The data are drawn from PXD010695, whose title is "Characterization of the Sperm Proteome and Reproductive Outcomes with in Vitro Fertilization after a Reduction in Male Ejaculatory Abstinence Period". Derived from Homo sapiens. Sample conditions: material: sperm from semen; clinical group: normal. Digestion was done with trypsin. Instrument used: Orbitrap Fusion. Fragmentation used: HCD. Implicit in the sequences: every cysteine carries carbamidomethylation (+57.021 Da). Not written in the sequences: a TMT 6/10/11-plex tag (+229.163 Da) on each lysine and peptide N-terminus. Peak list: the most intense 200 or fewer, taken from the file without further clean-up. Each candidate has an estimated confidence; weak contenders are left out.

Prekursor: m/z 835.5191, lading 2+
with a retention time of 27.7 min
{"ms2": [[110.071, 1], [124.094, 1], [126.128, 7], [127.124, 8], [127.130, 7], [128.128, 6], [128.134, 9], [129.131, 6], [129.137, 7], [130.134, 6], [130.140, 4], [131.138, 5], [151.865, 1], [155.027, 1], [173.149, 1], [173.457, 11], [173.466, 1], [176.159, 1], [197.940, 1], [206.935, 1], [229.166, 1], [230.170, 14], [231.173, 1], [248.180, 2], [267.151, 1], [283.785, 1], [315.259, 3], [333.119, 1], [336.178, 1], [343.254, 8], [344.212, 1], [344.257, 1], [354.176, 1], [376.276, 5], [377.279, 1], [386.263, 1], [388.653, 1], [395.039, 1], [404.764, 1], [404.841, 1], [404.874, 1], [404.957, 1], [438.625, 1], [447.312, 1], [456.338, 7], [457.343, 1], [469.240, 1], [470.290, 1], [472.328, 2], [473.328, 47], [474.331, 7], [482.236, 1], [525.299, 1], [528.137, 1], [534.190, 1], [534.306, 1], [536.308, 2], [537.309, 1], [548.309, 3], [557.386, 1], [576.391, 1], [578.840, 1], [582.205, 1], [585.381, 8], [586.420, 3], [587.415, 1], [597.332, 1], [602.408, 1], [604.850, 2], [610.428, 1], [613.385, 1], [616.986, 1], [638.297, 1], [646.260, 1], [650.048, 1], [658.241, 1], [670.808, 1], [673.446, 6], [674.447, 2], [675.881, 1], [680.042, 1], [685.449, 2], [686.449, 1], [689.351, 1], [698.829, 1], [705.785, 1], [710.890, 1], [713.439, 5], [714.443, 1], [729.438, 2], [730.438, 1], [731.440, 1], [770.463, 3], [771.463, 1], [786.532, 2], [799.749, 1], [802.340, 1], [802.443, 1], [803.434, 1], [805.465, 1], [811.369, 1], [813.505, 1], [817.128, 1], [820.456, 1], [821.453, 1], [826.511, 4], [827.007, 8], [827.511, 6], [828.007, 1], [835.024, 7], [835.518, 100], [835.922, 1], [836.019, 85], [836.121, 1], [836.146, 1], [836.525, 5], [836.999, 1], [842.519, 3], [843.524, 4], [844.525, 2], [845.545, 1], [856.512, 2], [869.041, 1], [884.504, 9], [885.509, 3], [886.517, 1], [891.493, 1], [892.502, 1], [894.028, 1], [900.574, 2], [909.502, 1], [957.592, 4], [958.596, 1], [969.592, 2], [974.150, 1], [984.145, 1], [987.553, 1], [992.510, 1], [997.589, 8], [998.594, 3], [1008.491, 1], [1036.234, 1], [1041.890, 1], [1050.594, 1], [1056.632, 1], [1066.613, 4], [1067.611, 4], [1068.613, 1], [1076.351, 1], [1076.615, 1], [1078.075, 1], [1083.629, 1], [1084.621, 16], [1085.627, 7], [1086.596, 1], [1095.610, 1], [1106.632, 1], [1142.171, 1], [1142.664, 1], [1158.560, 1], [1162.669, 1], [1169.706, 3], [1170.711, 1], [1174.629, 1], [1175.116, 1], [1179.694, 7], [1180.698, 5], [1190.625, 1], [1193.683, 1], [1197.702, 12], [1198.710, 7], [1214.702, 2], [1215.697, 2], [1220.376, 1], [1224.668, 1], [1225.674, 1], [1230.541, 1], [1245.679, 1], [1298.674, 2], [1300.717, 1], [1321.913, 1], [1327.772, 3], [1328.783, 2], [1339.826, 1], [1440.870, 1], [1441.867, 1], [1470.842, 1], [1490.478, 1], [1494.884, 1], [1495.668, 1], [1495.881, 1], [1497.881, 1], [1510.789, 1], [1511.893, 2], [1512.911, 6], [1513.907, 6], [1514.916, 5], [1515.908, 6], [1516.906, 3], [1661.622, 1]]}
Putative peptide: LLEQGNISIPK [0.99]
Modifications: only the fixed ones; Molecular formula: C70[13C]8H134N16[15N]2O21; Theoretical neutral mass: 1669.0180 Da; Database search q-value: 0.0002; From protein: Enolase 4 (ENO4, A6NNW6); Residues: 477-487; Neutral mass: 1669.024 Da
Peaks accounted for: y1 at 376.276; y2 at 473.328; y4 at 673.446; y5 at 786.532; y6 at 900.574; y7 at 957.592; y9 at 1214.702; y10 at 1327.772; b1 at 343.254; b2 at 456.338; b3 at 585.381; b4 at 713.439; b5 at 770.463; b6 at 884.504; b7 at 997.589; b8 at 1084.621; b9 at 1197.702; y7-H2O++ at 470.290; b8-H2O at 1066.613; b9-H2O at 1179.694; a1 at 315.259; a3 at 557.386; a4 at 685.449; a6 at 856.512; a7 at 969.592; a8 at 1056.632; a9 at 1169.706; p-H2O++ at 826.511; p-NH3++ at 827.007; p++ at 835.518; intact tag at 230.170; reporter ion at 126.128; reporter ion at 127.124; reporter ion at 127.130; reporter ion at 128.128; reporter ion at 128.134; reporter ion at 129.131; reporter ion at 129.137; reporter ion at 130.134; reporter ion at 130.140; reporter ion at 131.138; intact tag isotope at 231.173; b1 isotope at 344.257; y1 isotope at 377.279; b2 isotope at 457.343; y2 isotope at 474.331; y4 isotope at 674.447; a4 isotope at 686.449; b4 isotope at 714.443; b5 isotope at 771.463; p-NH3++ isotope at 827.511; p-NH3++ 2nd isotope at 828.007; p++ isotope at 836.019; p++ 2nd isotope at 836.525; b6 isotope at 885.509; b6 2nd isotope at 886.517; y7 isotope at 958.596; b7 isotope at 998.594; b8-H2O isotope at 1067.611; b8-H2O 2nd isotope at 1068.613; b8 isotope at 1085.627; a9 isotope at 1170.711; b9-H2O isotope at 1180.698; b9 isotope at 1198.710; y9 isotope at 1215.697; y10 isotope at 1328.783